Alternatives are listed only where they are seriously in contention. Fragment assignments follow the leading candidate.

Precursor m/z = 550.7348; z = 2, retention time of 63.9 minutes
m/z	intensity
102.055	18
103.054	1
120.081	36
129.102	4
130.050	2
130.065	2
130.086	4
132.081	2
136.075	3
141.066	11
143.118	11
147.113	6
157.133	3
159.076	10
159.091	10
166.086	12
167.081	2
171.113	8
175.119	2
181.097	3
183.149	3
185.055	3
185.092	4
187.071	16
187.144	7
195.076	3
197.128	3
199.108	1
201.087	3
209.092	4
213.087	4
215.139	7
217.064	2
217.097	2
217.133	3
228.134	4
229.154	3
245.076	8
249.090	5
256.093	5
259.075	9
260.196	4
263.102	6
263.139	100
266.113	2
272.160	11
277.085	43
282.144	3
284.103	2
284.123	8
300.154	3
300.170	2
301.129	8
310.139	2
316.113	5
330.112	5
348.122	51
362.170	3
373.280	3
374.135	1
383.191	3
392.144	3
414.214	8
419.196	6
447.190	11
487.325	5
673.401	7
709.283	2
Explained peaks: 166.086 (y1 +F), 263.139 (y2 +P), 277.085 (b2 +M(+15.99)E), 348.122 (b3 +A), 447.190 (b4 +V), 709.283 (b6 +FD), 213.087 (b2-64), 259.075 (b2-18), 284.123 (b3-64), 330.112 (b3-18), 383.191 (b4-64), 249.090 (a2), 419.196 (a4), 143.118 (internal-AV-28), 171.113 (internal-AV), 201.087 (internal-EA), 245.076 (internal-DE), 263.102 (internal-FD), 282.144 (internal-EAV-18), 300.154 (internal-EAV), 362.170 (internal-VFD), 374.135 (internal-FDE-18), 392.144 (internal-FDE), 102.055 (immonium E), 120.081 (immonium F)
First choice: M(+15.99)EAVFDEPF
Probability: 99%
Elemental formula: C50H69N9O17S
Error: +1.7 ppm
Share of listed intensity explained: 65%
Cleavages seen: 6 of 8
Termini: one end was not made by the enzyme
Order not shown by the fragments: M1-E2, F5-D6

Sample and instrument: Derived from Synechococcus elongatus PCC 7942 = FACHB-805. Enzymatic digestion was performed using trypsin. The peptides were measured on Q Exactive.